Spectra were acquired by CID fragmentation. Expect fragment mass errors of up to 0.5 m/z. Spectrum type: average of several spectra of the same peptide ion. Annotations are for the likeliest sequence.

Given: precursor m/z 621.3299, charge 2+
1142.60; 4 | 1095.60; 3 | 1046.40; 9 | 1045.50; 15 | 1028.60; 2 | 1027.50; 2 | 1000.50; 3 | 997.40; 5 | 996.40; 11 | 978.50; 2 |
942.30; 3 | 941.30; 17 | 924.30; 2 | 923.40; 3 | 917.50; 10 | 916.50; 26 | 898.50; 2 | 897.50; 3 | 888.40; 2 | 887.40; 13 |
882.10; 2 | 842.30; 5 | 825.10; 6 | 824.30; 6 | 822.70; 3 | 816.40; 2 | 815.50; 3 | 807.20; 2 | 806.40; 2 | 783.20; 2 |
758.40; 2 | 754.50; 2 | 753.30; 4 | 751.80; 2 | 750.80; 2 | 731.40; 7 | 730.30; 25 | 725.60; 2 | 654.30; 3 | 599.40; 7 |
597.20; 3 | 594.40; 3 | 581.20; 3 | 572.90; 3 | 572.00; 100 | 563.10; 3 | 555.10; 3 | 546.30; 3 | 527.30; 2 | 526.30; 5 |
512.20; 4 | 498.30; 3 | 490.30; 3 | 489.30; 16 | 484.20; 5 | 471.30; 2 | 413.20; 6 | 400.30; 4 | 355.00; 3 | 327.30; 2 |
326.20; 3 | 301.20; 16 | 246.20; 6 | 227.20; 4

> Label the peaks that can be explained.
246.20 y2 | 326.20 b3 | 471.30 y5-H2O | 484.20 a4 | 489.30 y5 | 490.30 y5 iso1 | 512.20 b4 | 572.00 y10++ | 599.40 y6-H2O | 730.30 y7 | 731.40 y7 iso1 | 753.30 b6 | 916.50 y8 | 917.50 y8 iso1 | 978.50 b9-H2O | 996.40 b9 | 997.40 b9 iso1 | 1027.50 y9-H2O | 1045.50 y9 | 1046.40 y9 iso1 | 1095.60 b10 | 1142.60 y10

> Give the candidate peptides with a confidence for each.
VPEWIQGGEVK
Assignment confidence: secure, 99%

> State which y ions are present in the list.
y2, y5, y7, y8, y9 and y10.

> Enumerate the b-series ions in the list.
b3, b4, b6, b9 and b10.

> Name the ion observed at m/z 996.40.
m/z 996.40, ion b9, the first 9 residues (VPEWIQGGE), charge 1+.